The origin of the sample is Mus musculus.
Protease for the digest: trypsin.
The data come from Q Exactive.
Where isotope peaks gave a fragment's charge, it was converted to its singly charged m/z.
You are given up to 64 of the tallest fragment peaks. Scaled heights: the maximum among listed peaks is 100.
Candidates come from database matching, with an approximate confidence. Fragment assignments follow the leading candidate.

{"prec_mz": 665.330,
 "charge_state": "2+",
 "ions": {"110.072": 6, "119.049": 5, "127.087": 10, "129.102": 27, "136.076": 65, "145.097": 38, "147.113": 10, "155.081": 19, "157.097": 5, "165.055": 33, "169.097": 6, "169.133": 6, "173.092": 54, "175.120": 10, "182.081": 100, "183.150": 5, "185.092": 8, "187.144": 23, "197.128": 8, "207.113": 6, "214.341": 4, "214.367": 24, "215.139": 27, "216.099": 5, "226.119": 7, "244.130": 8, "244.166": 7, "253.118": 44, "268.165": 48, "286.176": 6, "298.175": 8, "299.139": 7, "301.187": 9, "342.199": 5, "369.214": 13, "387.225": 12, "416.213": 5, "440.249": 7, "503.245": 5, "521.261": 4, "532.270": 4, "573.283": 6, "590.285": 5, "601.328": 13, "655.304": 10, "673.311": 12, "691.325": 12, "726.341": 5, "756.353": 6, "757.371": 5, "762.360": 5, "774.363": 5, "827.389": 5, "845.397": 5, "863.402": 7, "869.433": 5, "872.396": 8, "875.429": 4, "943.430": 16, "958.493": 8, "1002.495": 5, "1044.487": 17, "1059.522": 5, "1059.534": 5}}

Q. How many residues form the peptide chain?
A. Number of residues: 13.

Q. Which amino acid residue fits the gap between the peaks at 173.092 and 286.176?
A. The two peaks differ by 113.084; this matches leucine or isoleucine (L/I), residue mass 113.084.

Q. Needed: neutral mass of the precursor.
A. Neutral mass: 1328.645 Da; formula: (m/z − 1.00728) × 2.

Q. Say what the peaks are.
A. y1 +Y 182.081, y2 +A 253.118, y8 872.396, y9 +A 943.430, y10 +T 1044.487, b2 +AT 173.092, b3 +L 286.176, b4 +T 387.225, y7-NH3 726.341, b2-H2O 155.081, b3-H2O 268.165, b4-H2O 369.214, b5-H2O 440.249, b10-H2O 958.493, b11-H2O 1059.534, a2 145.097, int(TL-CO) 187.144, int(TL-H2O) 197.128, int(TL) 215.139, int(AEKS) 416.213, imm Y 136.076

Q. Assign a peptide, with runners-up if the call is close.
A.
* ATLTAEKSSSTAY - 0.99

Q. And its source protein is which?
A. Immunoglobulin heavy variable 1-76 (Ighv1-76, A0A0G2JFE9), residues 87 to 99; the same sequence is also encoded elsewhere (other genes: 1).

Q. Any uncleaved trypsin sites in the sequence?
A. 1 skipped, after K7.